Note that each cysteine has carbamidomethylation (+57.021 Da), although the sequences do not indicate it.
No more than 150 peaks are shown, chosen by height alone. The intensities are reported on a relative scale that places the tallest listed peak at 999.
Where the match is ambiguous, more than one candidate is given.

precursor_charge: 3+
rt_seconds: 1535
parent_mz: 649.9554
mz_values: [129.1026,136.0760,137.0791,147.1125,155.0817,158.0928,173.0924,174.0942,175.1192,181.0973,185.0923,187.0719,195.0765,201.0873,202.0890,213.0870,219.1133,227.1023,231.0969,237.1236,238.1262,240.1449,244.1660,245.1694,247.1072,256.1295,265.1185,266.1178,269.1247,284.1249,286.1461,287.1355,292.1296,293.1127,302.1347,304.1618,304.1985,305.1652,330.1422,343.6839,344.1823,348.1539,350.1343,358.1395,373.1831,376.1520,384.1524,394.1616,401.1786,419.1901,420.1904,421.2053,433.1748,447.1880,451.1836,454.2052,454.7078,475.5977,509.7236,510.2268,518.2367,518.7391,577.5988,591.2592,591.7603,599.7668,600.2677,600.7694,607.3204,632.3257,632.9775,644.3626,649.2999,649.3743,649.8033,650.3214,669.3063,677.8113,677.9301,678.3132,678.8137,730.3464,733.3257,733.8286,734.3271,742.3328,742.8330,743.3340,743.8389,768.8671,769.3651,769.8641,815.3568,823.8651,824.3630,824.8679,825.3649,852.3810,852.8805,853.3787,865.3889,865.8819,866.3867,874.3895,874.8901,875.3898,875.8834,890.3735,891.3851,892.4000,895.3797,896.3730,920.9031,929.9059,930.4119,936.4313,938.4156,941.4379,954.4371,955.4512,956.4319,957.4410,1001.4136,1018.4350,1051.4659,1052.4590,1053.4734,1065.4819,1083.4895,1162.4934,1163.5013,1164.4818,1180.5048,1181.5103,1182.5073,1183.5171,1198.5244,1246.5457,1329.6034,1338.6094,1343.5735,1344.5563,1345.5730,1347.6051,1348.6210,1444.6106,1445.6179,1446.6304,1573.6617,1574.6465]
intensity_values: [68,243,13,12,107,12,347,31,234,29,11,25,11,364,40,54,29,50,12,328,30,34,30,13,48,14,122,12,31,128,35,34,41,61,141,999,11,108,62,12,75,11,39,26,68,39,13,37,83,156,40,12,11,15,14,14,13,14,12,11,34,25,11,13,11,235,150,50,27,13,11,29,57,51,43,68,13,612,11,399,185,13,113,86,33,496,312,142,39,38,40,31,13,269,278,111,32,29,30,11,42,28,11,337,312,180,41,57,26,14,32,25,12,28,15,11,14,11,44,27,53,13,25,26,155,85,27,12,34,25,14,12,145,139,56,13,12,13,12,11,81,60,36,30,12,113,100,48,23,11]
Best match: AETYEGVYQCTARN(+0.98)ER (confident, 99%)
Mods: deamidation on N14
Molecular formula: C80H122N24O31S
Calculated monoisotopic mass: 1946.8429 Da
Error: +0.8 ppm
From protein: Neuronal cell adhesion molecule (NRCAM, Q92823)
Position in protein: 114-129
Peaks accounted for:
136.08,immonium Y
137.08,immonium Y M+1
158.09,y1-NH3
173.09,a2
174.09,a2 M+1
175.12,y1
187.07,internal EG
201.09,b2
202.09,b2 M+1
213.09,internal ET-H2O
231.10,internal ET
237.12,internal TY-CO
238.13,internal TY-CO M+1
247.11,internal TY-H2O
265.12,internal TY
284.12,b3-H2O
287.14,y2-NH3
292.13,internal YQ
293.11,internal YE
302.13,b3
304.16,y2
305.17,y2 M+1
350.13,internal YEG
376.15,internal ETY-H2O
394.16,internal ETY
401.18,y3-H2O
419.19,y3
420.19,y3 M+1
447.19,b4-H2O
451.18,internal TYEG
454.21,y7 2+
454.71,y7 2+ M+1
509.72,y8-NH3 2+
510.23,y8-NH3 2+ M+1
518.24,y8 2+
518.74,y8 2+ M+1
591.26,y9-NH3 2+
591.76,y9-NH3 2+ M+1
599.77,y9 2+
600.27,y9 2+ M+1
600.77,y9 2+ M+2
677.81,y11 2+
678.31,y11 2+ M+1
678.81,y11 2+ M+2
730.35,y6-NH3
733.33,y12-H2O 2+
733.83,y12-H2O 2+ M+1
734.33,y12-H2O 2+ M+2
742.33,y12 2+
742.83,y12 2+ M+1
743.33,y12 2+ M+2
743.84,y12 2+ M+3
815.36,y13-NH3 2+
823.87,y13 2+
824.36,y13 2+ M+1
824.87,y13 2+ M+2
825.36,y13 2+ M+3
865.39,y14-H2O 2+
874.39,y14 2+
874.89,y14 2+ M+1
875.39,y14 2+ M+2
890.37,y7-NH3
895.38,b8-H2O
929.91,y15-H2O 2+
930.41,y15-H2O 2+ M+1
1018.44,y8-NH3
1198.52,y9

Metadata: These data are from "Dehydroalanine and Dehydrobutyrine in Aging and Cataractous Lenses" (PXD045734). Species: Homo sapiens. The study quantifies dehydroalanine and dehydrobutyrine modifications on human lens proteins as a function of donor age and age-related nuclear cataract. Lenses from donors of different age groups, with or without cataract, were dissected into regions and fractionated by solubility before label-free proteomics. The proteins were cleaved with trypsin. Fragmentation: HCD; instrument: Q Exactive.